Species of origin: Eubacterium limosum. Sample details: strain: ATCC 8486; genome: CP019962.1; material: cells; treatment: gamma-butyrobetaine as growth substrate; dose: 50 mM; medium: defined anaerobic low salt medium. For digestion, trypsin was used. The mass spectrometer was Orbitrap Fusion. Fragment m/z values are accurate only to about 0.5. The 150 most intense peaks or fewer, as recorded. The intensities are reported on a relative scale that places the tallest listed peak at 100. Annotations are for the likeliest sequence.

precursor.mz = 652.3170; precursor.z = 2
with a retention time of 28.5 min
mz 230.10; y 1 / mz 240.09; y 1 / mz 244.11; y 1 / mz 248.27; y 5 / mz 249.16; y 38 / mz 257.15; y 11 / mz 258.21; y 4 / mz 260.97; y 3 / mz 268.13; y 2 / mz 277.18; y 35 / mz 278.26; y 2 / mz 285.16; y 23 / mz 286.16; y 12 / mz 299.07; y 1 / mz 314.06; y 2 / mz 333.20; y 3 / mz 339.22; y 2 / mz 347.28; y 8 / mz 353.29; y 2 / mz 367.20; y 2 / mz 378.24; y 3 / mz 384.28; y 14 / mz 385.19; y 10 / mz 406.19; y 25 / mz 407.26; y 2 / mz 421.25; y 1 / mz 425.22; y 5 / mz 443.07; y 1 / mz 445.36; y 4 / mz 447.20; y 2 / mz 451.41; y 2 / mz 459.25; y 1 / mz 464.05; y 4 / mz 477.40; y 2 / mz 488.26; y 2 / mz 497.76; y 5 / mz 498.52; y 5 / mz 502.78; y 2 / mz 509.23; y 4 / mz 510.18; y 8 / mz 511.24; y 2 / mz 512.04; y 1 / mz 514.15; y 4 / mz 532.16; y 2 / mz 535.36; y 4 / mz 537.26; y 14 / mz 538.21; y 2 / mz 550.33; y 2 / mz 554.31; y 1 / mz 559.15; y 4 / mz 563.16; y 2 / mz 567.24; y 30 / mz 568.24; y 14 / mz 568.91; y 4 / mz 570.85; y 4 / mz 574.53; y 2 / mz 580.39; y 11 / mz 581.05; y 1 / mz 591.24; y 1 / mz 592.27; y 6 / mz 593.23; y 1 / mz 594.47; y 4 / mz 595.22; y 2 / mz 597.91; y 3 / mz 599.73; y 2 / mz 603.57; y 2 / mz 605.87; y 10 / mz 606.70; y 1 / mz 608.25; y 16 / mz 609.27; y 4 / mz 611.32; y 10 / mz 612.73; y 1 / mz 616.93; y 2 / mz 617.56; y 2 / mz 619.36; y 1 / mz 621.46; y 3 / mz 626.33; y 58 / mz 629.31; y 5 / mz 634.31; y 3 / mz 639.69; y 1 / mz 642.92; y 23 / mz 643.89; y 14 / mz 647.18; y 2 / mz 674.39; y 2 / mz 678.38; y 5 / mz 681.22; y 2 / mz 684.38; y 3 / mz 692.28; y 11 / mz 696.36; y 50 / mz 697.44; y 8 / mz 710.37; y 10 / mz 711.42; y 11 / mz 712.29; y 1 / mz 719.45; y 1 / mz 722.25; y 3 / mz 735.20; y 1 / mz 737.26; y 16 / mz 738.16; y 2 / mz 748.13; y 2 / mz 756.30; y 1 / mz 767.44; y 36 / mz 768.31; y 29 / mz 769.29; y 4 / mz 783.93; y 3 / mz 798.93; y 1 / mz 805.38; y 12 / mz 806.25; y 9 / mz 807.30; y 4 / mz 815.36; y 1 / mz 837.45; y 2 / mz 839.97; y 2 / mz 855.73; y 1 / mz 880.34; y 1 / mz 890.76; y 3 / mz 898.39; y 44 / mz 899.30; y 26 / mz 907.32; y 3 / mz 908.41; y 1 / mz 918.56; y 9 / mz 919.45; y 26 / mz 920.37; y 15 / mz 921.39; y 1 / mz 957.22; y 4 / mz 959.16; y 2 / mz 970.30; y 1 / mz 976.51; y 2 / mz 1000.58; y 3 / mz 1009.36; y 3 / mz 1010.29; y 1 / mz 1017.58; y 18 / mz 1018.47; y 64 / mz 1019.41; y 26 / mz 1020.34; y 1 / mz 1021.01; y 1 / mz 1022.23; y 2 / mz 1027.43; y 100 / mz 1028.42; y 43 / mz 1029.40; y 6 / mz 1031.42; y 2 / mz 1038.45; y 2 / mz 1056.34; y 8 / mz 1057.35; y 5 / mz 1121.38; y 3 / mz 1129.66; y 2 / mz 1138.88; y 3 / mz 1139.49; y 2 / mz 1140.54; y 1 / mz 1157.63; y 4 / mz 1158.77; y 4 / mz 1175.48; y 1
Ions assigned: {"248.27": "y2", "347.28": "y3", "510.18": "y4", "567.24": "y5", "696.36": "y6", "767.44": "y7", "384.28": "y7++", "898.39": "y8", "1027.43": "y9", "277.18": "b2", "406.19": "b3", "537.26": "b4", "608.25": "b5", "737.26": "b6", "1157.63": "b10", "678.38": "y6-H2O", "1009.36": "y9-H2O", "249.16": "a2", "378.24": "a3", "509.23": "a4", "407.26": "b3 M+1", "511.24": "y4 M+1", "538.21": "b4 M+1", "568.24": "y5 M+1", "609.27": "b5 M+1", "697.44": "y6 M+1", "738.16": "b6 M+1", "899.30": "y8 M+1", "1010.29": "y9-H2O M+1", "1028.42": "y9 M+1", "1158.77": "b10 M+1"}
Likeliest peptide: YLEMAEGYVTK, almost certain, 99%
Calculated monoisotopic mass: 1302.6166 Da | Error: +2.2 ppm | Intensity explained: 46% | Cleavages seen: 9 of 10 | Protein match: NifU homolog involved in Fe-S cluster formation (B2M23_11430, A0AAC9W3I2) | Position in protein: 164-174 | Species: Eubacterium limosum